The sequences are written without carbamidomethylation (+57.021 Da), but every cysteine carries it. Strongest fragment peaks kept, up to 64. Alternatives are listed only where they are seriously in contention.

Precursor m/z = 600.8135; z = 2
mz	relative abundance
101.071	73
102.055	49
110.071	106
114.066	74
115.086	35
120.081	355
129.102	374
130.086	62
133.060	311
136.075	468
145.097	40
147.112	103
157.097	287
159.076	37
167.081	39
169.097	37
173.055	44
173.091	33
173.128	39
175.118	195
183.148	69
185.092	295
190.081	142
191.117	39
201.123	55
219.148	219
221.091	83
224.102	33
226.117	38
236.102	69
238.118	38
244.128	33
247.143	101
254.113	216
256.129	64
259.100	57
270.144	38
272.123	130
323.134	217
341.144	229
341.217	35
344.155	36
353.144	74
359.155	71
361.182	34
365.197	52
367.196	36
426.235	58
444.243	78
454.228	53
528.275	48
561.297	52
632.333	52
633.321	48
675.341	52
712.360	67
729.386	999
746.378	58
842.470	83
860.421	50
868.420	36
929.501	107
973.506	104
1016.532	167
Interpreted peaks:
| m/z | ion |
|---|---|
| 175.118 | y1 |
| 361.182 | y3 |
| 561.297 | y5 |
| 632.333 | y6 |
| 729.386 | y7 |
| 365.197 | y7 2+ |
| 842.470 | y8 |
| 929.501 | y9 |
| 1016.532 | y10 |
| 185.092 | b2 |
| 272.123 | b3 |
| 359.155 | b4 |
| 344.155 | y3-NH3 |
| 712.360 | y7-NH3 |
| 167.081 | b2-H2O |
| 254.113 | b3-H2O |
| 341.144 | b4-H2O |
| 454.228 | b5-H2O |
| 157.097 | a2 |
| 244.128 | a3 |
| 159.076 | int(AS) |
| 169.097 | int(PA) |
| 173.128 | int(SL-CO) |
| 201.123 | int(SL) |
| 238.118 | int(PAS-H2O) |
| 256.129 | int(PAS) |
| 426.235 | int(PASLG) |
| 102.055 | imm. E |
Candidates, best first:
1. SPSSLPASLGER - 0.99
Modifications: none | Molecular formula: C50H85N15O19 | Mass error: -1.8 ppm | Intensity explained: 48% | Bond coverage: 8 of 11 | Organism: Rattus norvegicus | Neutral mass: 1199.612 Da | Stretches of unproven order: S1-P2, S8-L9, G10-E11

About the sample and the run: Taxon: Rattus norvegicus. Sample conditions: method: nanoLC-MS/MS, data-dependent acquisition, label-free. The peptides come from proteins digested with trypsin.